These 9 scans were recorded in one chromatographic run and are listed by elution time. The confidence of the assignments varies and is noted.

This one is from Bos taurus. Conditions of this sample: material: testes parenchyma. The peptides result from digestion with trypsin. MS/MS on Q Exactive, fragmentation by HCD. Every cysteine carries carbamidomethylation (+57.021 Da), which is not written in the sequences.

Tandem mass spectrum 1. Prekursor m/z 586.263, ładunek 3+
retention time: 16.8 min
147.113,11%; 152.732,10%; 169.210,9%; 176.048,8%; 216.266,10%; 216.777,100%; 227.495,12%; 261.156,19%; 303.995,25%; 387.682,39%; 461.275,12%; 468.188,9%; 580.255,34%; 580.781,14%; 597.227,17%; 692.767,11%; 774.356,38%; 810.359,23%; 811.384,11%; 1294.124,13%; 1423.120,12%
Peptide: HSENEPSDREDSLNK [0.90]
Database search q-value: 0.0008
Assigned peaks: 147.113 = y_1 | 261.156 = y_2 | 461.275 = y_4 | 580.781 = y_10^2+ | 810.359 = y_14^2+ | 468.188 = b_4 | 597.227 = b_5 | 580.255 = precursor-H2O^3+

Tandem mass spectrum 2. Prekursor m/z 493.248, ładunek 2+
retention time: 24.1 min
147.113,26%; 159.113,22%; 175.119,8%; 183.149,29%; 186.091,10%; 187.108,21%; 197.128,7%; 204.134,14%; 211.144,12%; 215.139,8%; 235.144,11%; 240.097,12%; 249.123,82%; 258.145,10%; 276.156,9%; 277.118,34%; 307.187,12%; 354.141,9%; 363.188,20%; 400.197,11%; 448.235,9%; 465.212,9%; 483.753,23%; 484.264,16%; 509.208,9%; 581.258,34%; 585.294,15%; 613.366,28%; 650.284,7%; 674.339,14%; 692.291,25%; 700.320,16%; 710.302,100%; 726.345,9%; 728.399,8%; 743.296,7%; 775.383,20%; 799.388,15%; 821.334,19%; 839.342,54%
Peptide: SVVDHMAAR [0.90]
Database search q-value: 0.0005
Assigned peaks: 175.119 = y_1 | 448.235 = y_4 | 585.294 = y_5 | 700.320 = y_6 | 799.388 = y_7 | 400.197 = y_7^2+ | 187.108 = b_2 | 159.113 = a_2
Apparently also in the isolation window: FEESMSEK [z=2] - 147.113 = y_1 | 276.156 = y_2 | 277.118 = b_2 | 363.188 = y_3 | 581.258 = y_5 | 710.302 = y_6 | 839.342 = y_7

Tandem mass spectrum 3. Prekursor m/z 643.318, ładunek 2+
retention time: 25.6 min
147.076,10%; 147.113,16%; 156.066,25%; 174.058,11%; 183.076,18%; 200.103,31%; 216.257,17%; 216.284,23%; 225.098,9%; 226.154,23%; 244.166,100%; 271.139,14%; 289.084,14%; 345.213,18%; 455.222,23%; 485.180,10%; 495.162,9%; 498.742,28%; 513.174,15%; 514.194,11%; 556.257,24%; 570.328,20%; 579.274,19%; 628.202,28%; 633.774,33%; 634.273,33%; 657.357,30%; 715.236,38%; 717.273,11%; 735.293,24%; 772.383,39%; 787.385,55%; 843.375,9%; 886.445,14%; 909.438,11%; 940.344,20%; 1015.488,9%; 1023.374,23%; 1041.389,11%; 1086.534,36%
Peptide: AQAEVPTESEPK [0.99]
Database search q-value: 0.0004
Assigned peaks: 147.113 = y_1 | 244.166 = y_2 | 787.385 = y_7 | 886.445 = y_8 | 1015.488 = y_9 | 1086.534 = y_10 | 200.103 = b_2 | 271.139 = b_3 | 226.154 = y_2-H2O | 183.076 = b_2-NH3 | 579.274 = b_6-NH3

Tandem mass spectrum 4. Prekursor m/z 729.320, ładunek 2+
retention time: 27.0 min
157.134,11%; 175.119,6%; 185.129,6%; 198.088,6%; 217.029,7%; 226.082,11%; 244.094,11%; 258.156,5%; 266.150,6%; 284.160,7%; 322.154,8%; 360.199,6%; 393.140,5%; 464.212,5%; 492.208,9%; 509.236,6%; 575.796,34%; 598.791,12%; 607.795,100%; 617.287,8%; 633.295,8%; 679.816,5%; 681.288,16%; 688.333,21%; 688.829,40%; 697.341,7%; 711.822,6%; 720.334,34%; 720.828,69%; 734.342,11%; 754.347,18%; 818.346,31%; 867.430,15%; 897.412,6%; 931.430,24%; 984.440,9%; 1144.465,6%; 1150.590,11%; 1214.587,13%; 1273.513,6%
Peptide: AIECSYTSADGQR [0.90]
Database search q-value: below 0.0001
Assigned peaks: 175.119 = y_1 | 360.199 = y_3 | 633.295 = y_6 | 734.342 = y_7 | 897.412 = y_8 | 984.440 = y_9 | 1144.465 = y_10 | 1273.513 = y_11 | 185.129 = b_2 | 157.134 = a_2
Apparently also in the isolation window: QDPSVLHTEEM[Oxidation]R [z=2] - 244.094 = b_2 | 322.154 = y_2 | 681.288 = y_5 | 818.346 = y_6 | 931.430 = y_7 | 1214.587 = y_10

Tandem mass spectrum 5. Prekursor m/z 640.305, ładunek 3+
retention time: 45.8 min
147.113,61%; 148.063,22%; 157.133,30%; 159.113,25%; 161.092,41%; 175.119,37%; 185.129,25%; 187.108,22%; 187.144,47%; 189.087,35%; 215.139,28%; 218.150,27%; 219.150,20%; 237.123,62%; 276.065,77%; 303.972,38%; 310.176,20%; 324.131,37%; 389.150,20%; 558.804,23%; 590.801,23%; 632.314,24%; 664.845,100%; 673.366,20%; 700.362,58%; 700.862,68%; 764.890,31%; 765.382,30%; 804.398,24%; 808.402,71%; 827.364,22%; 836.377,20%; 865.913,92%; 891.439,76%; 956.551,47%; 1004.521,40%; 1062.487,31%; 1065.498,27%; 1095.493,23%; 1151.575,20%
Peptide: TSDSEAPDVESREDLIR [0.90]
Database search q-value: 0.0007
Assigned peaks: 175.119 = y_1 | 558.804 = y_9^2+ | 664.845 = y_11^2+ | 700.362 = y_12^2+ | 764.890 = y_13^2+ | 808.402 = y_14^2+ | 865.913 = y_15^2+ | 189.087 = b_2 | 161.092 = a_2 | 700.862 = y_12^2+ 13C

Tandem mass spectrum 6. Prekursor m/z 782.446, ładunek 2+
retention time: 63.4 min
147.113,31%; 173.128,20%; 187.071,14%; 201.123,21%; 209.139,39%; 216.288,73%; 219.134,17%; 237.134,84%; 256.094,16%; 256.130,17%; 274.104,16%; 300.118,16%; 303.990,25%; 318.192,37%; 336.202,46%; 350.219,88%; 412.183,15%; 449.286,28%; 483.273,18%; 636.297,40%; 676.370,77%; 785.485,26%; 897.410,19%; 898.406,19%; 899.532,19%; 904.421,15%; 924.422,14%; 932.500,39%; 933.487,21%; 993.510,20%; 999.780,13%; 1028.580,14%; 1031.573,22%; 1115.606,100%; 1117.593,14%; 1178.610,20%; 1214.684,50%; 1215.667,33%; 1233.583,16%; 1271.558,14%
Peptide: VLHVSENPSLLTVR [0.90]
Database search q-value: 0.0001
Assigned peaks: 785.485 = y_7 | 899.532 = y_8 | 1028.580 = y_9 | 1115.606 = y_10 | 1214.684 = y_11 | 676.370 = y_12^2+ | 350.219 = b_3 | 449.286 = b_4

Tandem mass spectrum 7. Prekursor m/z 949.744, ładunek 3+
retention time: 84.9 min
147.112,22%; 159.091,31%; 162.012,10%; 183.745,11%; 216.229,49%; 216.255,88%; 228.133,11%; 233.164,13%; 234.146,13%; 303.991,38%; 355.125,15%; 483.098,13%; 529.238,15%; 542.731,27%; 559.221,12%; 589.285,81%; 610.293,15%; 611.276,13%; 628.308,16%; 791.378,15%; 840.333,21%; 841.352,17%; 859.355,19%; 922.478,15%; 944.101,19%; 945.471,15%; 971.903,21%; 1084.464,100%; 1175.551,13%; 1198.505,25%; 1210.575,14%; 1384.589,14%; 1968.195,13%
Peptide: ASQQNVYNPSEGSTWNPFDDDNFSK [0.90]
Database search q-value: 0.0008
Assigned peaks: 147.112 = y_1 | 234.146 = y_2 | 610.293 = y_5 | 840.333 = y_7 | 1084.464 = y_9 | 542.731 = y_9^2+ | 1198.505 = y_10 | 1384.589 = y_11 | 971.903 = y_17^2+ | 529.238 = b_5 | 628.308 = b_6 | 791.378 = b_7 | 611.276 = b_6-NH3 | 159.091 = imm. W

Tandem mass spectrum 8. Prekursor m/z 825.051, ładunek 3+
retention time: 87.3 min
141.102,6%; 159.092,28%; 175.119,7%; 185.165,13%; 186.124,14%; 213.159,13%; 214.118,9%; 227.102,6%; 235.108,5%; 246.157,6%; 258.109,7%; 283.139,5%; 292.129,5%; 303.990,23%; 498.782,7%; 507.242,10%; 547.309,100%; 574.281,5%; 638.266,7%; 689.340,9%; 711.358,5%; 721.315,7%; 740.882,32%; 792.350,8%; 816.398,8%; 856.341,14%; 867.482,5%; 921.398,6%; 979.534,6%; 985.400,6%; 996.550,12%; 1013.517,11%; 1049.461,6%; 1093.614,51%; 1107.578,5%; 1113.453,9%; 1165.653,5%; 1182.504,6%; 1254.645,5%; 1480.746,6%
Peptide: LVVTQEDVELAYQEAM[Oxidation]MNM[Oxidation]AR [0.60] / LVVTQEDVELAYQEAM[Oxidation]M[Oxidation]NMAR [0.15] / LVVTQEDVELAYQEAMM[Oxidation]NM[Oxidation]AR [0.10]
Localization is not certain.
Assigned peaks (top candidate): 175.119 = y_1 | 246.157 = y_2 | 507.242 = y_4 | 638.266 = y_5 | 856.341 = y_7 | 985.400 = y_8 | 1113.453 = y_9 | 721.315 = y_18^3+ | 213.159 = b_2 | 1013.517 = b_9 | 574.281 = y_5-CH4SO | 792.350 = y_7-CH4SO | 921.398 = y_8-CH4SO | 185.165 = a_2

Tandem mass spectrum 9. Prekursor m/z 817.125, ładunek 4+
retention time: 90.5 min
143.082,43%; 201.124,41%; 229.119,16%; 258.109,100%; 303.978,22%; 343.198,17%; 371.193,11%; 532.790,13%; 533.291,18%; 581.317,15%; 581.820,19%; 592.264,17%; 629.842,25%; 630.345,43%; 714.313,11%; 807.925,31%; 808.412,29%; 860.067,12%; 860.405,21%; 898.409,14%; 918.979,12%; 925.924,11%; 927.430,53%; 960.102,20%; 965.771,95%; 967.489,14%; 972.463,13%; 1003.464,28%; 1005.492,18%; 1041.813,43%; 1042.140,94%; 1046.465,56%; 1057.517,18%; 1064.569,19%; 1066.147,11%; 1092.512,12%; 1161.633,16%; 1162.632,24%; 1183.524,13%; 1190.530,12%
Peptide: AADLDSDQTATREEFTAFLHPEEFEHMK [0.90]
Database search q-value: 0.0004
Assigned peaks: 1046.465 = y_8 | 1183.524 = y_9 | 592.264 = y_9^2+ | 860.067 = y_21^3+ | 898.409 = y_22^3+ | 927.430 = y_23^3+ | 965.771 = y_24^3+ | 1003.464 = y_25^3+ | 1041.813 = y_26^3+ | 143.082 = b_2 | 258.109 = b_3 | 371.193 = b_4 | 343.198 = a_4 | 201.124 = DL-CO internal | 229.119 = DL internal | 860.405 = y_21^3+ 13C | 1042.140 = y_26^3+ 13C